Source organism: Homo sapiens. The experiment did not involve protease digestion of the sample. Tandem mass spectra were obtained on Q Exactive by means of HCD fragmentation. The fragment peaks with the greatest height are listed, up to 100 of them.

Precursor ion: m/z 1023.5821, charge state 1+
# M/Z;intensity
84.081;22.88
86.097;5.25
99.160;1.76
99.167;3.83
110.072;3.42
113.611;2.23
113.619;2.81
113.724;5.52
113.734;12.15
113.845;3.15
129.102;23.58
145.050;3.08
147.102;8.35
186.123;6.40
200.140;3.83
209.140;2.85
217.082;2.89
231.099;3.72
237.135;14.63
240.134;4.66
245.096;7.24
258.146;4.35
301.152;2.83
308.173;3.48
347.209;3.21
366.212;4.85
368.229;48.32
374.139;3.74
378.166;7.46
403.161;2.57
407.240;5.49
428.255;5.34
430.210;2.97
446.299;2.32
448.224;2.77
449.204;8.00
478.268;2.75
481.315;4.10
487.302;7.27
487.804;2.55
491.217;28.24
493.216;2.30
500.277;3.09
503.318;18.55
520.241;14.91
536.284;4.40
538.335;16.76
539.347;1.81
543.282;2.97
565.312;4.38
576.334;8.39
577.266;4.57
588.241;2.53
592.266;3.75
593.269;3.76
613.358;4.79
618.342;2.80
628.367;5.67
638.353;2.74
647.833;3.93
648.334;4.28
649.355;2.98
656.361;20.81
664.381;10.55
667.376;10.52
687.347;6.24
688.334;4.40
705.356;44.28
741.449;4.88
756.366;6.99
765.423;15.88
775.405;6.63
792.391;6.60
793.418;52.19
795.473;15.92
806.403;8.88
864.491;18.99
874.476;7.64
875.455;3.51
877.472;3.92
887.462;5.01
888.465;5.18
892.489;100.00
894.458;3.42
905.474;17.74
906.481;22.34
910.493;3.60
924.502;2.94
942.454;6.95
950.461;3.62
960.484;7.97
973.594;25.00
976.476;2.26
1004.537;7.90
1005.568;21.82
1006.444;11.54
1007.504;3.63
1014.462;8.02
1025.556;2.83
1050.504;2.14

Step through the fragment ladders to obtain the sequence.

The precursor at m/z 1023.5821, charge 1+, has a neutral mass of 1022.575 Da.

y series | from C-terminus | start H2O + H+ (19.018):
y? 368.229: +349.211 = an unread stretch
y? 481.315: +113.086 = L/I
y? 538.335: +57.020 = G
y? 667.376: +129.041 = E
y? 795.473: +128.097 = K
Last y -> MH+ (whole peptide): 228.11 = tentatively D + L/I, or E + V, or M + P, order unknown

The b ions, taken from the N-terminus, build up from a proton (1.007):
b? 543.282: +542.275 = an unread stretch
b? 656.361: +113.079 = L/I
b? 793.418: +137.057 = H
b? 892.489: +99.071 = V
What is left from the last b ion to MH+ less water: 113.08 = L/I

Reading, N- to C-terminus: [gap 228.11]KEGLHVL (unresolved stretches are given as masses). Mass does not tell L from I, so L stands for either.

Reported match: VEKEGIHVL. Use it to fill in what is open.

- VE: calculated 228.111, observed 228.11
The peptide's calculated mass is 1022.576 Da.

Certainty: 0.99
Fragment annotation:
892.49: b8
793.42: b7
368.23: y3
84.08: imm(K-NH3)
1005.57: precursor-H2O
656.36: b6
864.49: a8
538.34: y5
795.47: y7
765.42: a7
667.38: y6
874.48: b8-H2O
775.41: b7-H2O
628.37: a6
407.24: internal GIHV
86.10: imm(L/I)
481.32: y4
875.46: b8-NH3
308.17: internal GIH
110.07: imm(H)
543.28: b5
638.35: b6-H2O
Probably co-isolated: KEFDGKSLV (1+), giving b2 258.15, y4 446.30, y5 503.32, b4 520.24, b5 577.27, y6 618.34, b6 705.36, b7 792.39, y8 894.46, b8 905.47